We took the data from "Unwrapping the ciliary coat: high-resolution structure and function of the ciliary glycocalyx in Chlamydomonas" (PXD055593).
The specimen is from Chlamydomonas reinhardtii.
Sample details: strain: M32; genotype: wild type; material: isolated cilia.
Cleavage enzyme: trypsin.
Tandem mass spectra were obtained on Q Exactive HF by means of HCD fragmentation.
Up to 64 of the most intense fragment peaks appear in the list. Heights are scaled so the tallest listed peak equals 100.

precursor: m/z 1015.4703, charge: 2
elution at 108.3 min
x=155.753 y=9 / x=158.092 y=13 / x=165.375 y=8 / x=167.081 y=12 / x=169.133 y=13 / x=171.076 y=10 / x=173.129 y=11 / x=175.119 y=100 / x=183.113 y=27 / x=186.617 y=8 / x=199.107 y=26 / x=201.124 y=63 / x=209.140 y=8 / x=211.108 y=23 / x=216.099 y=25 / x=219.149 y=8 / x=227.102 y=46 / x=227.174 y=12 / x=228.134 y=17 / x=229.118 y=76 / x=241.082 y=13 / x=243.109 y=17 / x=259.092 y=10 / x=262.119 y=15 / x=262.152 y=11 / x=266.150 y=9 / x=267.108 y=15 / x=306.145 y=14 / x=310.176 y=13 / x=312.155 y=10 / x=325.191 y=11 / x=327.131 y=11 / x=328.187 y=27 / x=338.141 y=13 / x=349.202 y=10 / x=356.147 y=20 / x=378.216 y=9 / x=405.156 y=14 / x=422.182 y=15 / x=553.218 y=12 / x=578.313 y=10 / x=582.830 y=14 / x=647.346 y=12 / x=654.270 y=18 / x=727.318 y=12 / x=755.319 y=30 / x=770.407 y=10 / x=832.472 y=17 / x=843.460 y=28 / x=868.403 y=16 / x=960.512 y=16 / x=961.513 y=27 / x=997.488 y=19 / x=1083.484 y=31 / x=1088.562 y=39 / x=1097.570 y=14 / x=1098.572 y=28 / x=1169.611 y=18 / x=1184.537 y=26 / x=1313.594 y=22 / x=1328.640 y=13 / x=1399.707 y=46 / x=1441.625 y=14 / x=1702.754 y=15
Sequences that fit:
1. EVVFNQETSQLTTMC(+57.02)SR, probability 0.99
Molecular formula: C83H136N24O31S2
Precursor error: +0.8 ppm
Intensity explained: 46%
Backbone bonds with an ion: 12 of 16
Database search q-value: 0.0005
Protein: Ion transport domain-containing protein (CHLRE_10g434600v5, A0A2K3DA34)
Location: 616-632
Observed mass: 2028.926 Da
Explained peaks:
y1-NH3+	158.092
y1+	175.119
a2+	201.124
b2-H2O+	211.108
internal SQ	216.099
b2+	229.118
internal NQ	243.109
internal FN	262.119
y2+	262.152
b3-H2O+	310.176
b3+	328.187
y3-NH3+	405.156
y3+	422.182
y4+	553.218
y5+	654.270
y6+	755.319
y7+	868.403
y9+	1083.484
y10+	1184.537
y11+	1313.594
y14+	1702.754